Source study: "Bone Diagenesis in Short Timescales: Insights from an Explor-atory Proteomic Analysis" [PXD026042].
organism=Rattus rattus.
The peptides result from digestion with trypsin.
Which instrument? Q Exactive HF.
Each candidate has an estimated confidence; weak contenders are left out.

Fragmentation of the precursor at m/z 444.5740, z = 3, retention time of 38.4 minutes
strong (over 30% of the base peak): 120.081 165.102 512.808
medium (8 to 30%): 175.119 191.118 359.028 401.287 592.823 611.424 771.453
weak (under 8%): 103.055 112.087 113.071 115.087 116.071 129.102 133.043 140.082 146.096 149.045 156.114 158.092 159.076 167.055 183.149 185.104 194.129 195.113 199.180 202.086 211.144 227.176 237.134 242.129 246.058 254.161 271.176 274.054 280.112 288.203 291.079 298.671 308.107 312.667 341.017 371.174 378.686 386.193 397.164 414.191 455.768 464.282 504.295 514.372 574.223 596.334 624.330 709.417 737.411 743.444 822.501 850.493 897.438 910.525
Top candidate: FC[Carbamidomethyl]PRC[Carbamidomethyl]PILIR (prob. 99%)
PTMs: carbamidomethylation on C2 and carbamidomethylation on C5
Monoisotopic mass: 1330.7002 Da
Precursor error: -0.0 ppm
Explained intensity: 66%
Bonds covered: 9 of 9
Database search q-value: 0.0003
Neutral mass: 1330.700 Da
Order not shown by the fragments: none
Ions assigned: 112.087 is immonium R-NH3, 120.081 is immonium F, 133.043 is immonium C(cam), 158.092 is y1-NH3+, 175.119 is y1+, 183.149 is internal PI-CO, 199.180 is internal IL-CO, 211.144 is internal PI, 227.176 is internal IL, 254.161 is internal PR, 271.176 is y2-NH3+, 280.112 is a2+, 288.203 is y2+, 308.107 is b2+, 371.174 is internal C[Carbamidomethyl]PI, 401.287 is y3+, 414.191 is internal C[Carbamidomethyl]PR, 455.768 is y7-NH3++, 464.282 is y7++, 504.295 is y8-NH3++, 512.808 is y8++, 514.372 is y4+, 574.223 is internal C[Carbamidomethyl]PRC[Carbamidomethyl], 592.823 is y9++, 611.424 is y5+, 624.330 is internal PRC[Carbamidomethyl]PI, 737.411 is internal PRC[Carbamidomethyl]PIL, 771.453 is y6+, 910.525 is y7-NH3+